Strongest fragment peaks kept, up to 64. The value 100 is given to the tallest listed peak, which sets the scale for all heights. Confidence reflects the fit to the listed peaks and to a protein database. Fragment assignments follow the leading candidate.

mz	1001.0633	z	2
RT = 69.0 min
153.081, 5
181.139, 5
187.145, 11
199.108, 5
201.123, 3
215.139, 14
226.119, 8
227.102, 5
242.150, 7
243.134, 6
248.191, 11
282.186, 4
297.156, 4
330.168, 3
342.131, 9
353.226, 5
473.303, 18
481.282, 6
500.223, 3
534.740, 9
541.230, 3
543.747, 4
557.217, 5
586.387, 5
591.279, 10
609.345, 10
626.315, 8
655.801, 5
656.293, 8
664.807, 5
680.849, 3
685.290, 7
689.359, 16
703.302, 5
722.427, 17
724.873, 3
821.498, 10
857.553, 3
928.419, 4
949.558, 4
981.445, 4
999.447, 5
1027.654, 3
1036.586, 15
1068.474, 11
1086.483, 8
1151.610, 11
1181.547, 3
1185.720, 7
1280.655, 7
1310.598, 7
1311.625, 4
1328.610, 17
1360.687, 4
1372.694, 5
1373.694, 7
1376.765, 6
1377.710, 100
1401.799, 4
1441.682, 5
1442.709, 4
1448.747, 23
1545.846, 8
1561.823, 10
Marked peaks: 248.19 y(2) +PK[Label:2H(4)], 473.30 y(4) +PQ, 586.39 y(5) +L, 1027.65 y(10), 1185.72 y(12) +GT, 1401.80 y(14) +SE, 1545.85 y(16) +GS, 215.14 b(2) +TI, 187.15 a(2)
Best candidate: TILQGSSEGTGLSALLPQPK[Label:2H(4)]
Confidence: strong, 90%
Mods: a SILAC label on K20
Calculated monoisotopic mass: 2000.1092 Da
Mass error: +1.4 ppm
Matched intensity: 14%
Protein: Proline-rich protein PRCC (PRCC, Q92733)
Position in protein: 169-188
Species: Homo sapiens

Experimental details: The sample originates from Homo sapiens. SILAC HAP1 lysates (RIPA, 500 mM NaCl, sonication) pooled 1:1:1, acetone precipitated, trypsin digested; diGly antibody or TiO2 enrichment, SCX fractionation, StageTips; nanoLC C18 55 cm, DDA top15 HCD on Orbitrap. The proteins underwent trypsin digestion. Mass spectrometer: Q Exactive Plus. Fragmentation method: HCD.